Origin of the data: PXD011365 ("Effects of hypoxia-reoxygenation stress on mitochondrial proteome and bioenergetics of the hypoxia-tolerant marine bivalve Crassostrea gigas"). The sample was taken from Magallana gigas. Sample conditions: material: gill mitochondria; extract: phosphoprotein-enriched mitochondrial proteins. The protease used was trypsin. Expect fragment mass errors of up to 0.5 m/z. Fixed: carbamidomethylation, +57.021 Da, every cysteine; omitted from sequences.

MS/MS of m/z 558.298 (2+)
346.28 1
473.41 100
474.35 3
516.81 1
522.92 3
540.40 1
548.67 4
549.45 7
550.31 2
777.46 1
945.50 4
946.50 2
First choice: AVPANILM(+15.99)DR
Posterior probability: 0.90
Other candidates: -
Theoretical neutral mass: 1114.5805 Da
Bond coverage: 2 of 9
Order not fixed by the main ion series: P3-R10
Marked peaks: 473.41 [y8(2+)]; 945.50 [y8]; 522.92 [y9(2+)]; 946.50 [y8 13C]